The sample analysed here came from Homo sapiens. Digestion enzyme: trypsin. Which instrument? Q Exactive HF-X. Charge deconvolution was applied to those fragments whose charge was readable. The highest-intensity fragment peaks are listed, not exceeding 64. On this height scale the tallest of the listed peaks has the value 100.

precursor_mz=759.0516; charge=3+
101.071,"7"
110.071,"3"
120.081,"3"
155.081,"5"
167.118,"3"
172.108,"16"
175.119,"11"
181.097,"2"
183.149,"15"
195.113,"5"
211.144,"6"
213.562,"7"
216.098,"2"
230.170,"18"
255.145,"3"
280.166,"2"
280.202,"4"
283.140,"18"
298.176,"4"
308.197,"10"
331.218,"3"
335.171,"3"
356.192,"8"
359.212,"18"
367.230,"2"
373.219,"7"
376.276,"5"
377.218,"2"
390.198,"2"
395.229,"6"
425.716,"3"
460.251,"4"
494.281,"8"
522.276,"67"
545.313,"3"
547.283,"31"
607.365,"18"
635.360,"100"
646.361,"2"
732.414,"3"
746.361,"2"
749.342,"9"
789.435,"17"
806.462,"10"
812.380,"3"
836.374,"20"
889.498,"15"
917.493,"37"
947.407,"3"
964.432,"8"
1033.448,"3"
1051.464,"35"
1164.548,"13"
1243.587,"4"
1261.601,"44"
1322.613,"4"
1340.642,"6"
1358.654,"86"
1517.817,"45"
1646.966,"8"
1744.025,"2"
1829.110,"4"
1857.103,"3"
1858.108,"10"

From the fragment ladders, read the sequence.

Precursor neutral mass is 2274.133 Da (m/z 759.0516, charge state 3+).

From the C-terminus, the y series, with water plus one proton (19.018) as its origin:
y1 175.119: +156.101 = R
y3 373.219: +198.100 = a mass that would fit P + T
y4 460.251: +87.032 = S
y5 547.283: +87.032 = S
y7 749.342: +202.059 = a mass that would fit A + M, or D + S
y8 836.374: +87.032 = S
y9 964.432: +128.058 = Q
y10 1051.464: +87.032 = S
y11 1164.548: +113.084 = L/I
y12 1261.601: +97.053 = P
y13 1358.654: +97.053 = P
What remains between the final y ion and the whole peptide (MH+)? 916.49 = a stretch of undetermined residues

The b ladder begins at 1.007 (a proton) and is read from the N-terminus:
b1 359.212: +358.205 = E with the terminal +229.16
b2 522.276: +163.064 = Y
b3 635.360: +113.084 = L/I
b4 732.414: +97.054 = P
b5 789.435: +57.021 = G
b6 917.493: +128.058 = Q

Putting the steps together: (tmt)-EYLPGQPPLSQS{202.059}SS{198.100}R. This is not a full sequence. L = Leu or Ile.

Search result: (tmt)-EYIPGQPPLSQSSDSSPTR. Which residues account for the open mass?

202.059 Da is SD, whose residues add up to 202.059.
198.100 Da is PT, whose residues add up to 198.100.
Calculated mass 2274.133 Da; observed 2274.133 Da.

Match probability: 99%
Explained peaks: 101.071: immonium Q, 155.081: int. PG, 167.118: int. PP-CO, 175.119: y1, 183.149: int. IP-CO, 195.113: int. PP, 211.144: int. IP, 216.098: int. SQ, 230.170: intact tag, 280.166: int. PLS-H2O, 283.140: int. PGQ, 298.176: int. PLS, 308.197: int. PPL, 331.218: a1, 356.192: y3-NH3, 359.212: b1, 373.219: y3, 395.229: int. PPLS, 460.251: y4, 494.281: a2, 522.276: b2, 547.283: y5, 607.365: a3, 635.360: b3, 732.414: b4, 749.342: y7, 789.435: b5, 812.380: y16-NH3^2, 836.374: y8, 889.498: a6, 917.493: b6, 947.407: y9-NH3, 964.432: y9, 1033.448: y10-H2O, 1051.464: y10, 1164.548: y11, 1243.587: y12-H2O, 1261.601: y12, 1340.642: y13-H2O, 1358.654: y13